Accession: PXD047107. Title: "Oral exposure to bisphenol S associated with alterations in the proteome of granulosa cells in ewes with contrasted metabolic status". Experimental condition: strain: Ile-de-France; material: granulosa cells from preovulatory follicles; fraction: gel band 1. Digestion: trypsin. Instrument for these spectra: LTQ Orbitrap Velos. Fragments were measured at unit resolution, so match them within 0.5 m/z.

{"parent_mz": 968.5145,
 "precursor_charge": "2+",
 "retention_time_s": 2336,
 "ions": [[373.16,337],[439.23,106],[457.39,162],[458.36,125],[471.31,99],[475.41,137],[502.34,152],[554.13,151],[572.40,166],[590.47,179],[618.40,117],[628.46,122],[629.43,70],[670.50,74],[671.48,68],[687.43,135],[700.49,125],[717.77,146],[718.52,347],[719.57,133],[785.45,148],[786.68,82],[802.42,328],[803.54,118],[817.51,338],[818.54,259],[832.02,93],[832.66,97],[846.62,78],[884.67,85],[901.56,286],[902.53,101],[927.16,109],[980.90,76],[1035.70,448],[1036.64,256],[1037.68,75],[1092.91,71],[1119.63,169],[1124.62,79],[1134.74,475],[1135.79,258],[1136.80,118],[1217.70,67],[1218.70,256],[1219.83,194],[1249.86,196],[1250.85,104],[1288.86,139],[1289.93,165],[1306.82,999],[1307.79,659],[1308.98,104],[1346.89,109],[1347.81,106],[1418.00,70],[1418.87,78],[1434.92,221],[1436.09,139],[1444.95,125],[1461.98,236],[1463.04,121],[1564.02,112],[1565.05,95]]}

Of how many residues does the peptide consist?
17 residues long.

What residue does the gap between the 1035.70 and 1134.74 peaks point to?
A difference of 99.04 is observed; it matches valine (V), residue mass 99.07.

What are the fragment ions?
- 475.41: y4
- 590.47: y5
- 718.52: y6
- 817.51: y7
- 1035.70: y9
- 1134.74: y10
- 1249.86: y11
- 1306.82: y12
- 1434.92: y13
- 1564.02: y14
- 832.02: y15(2+)
- 373.16: b3
- 502.34: b4
- 687.43: b6
- 802.42: b7
- 901.56: b8
- 1119.63: b10
- 1218.70: b11
- 1346.89: b12
- 1461.98: b13
- 457.39: y4-H2O
- 572.40: y5-H2O
- 700.49: y6-H2O
- 1418.00: y13-NH3
- 670.50: b6-NH3
- 785.45: b7-NH3
- 719.57: y6 13C
- 803.54: b7 13C
- 902.53: b8 13C
- 1036.64: y9 13C
- 1135.79: y10 13C
- 1219.83: b11 13C
- 1250.85: y11 13C
- 1307.79: y12 13C
- 1347.81: b12 13C
- 1436.09: y13 13C
- 1463.04: b13 13C
- 1565.05: y14 13C

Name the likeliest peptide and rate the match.
#1 C[Carbamidomethyl]LVEKGDVAFVKDQTVK	0.99

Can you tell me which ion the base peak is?
The ion y12 accounts for m/z 1306.82: the last 12 residues (GDVAFVKDQTVK), charge 1+.

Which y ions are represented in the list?
y4, y5, y6, y7, y9, y10, y11, y12, y13, y14 and y15.

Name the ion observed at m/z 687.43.
m/z 687.43, ion b6, the first 6 residues (CLVEKG), charge 1+.